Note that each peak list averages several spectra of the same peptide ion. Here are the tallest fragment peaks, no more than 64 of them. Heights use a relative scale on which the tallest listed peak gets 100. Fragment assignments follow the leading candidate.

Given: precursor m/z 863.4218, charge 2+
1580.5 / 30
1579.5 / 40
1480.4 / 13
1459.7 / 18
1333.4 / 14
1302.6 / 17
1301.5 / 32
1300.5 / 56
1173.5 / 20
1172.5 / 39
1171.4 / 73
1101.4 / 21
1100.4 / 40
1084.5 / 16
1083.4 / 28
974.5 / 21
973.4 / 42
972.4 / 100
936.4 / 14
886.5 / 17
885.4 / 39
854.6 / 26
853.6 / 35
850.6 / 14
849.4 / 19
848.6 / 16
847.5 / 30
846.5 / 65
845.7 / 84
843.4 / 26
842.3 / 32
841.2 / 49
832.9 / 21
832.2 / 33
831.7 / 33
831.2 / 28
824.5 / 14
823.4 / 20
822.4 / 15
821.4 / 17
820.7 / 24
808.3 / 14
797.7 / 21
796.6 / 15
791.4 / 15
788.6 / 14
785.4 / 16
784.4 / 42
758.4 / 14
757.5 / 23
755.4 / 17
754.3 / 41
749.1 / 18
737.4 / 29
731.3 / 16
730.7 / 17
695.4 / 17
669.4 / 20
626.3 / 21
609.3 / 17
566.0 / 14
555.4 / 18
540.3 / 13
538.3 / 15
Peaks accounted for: 540.3 (y4+); 784.4 (y6+ +DE); 885.4 (y7+ +T); 972.4 (y8+ +S); 1100.4 (y9+ +Q); 1171.4 (y10+ +A); 1300.5 (y11+ +E); 757.5 (y13++ +NV); 626.3 (b6+); 754.3 (b7+ +Q); 1333.4 (b12+); 1579.5 (b14+ +FV); 1083.4 (y9-NH3+); 538.3 (b5-NH3+); 609.3 (b6-NH3+); 823.4 (b8-H2O+); 755.4 (b7+ 13C); 785.4 (y6+ 13C); 824.5 (b8-H2O+ 13C); 886.5 (y7+ 13C); 973.4 (y8+ 13C); 1084.5 (y9-NH3+ 13C); 1101.4 (y9+ 13C); 1172.5 (y10+ 13C); 1301.5 (y11+ 13C); 1580.5 (b14+ 13C)
Potential peptides:
* VLNVEAQSTDEM(ox)FVK [almost certain, 99%]
PTMs: oxidation on M12; Elemental formula: C74H120N18O27S; Monoisotopic mass: 1724.8291 Da; Backbone bonds with an ion: 10 of 14; Protein's organism: Rattus norvegicus

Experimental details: Material from Rattus norvegicus was analysed. Fragmentation technique: CID. Fragment tolerance: 0.5 m/z.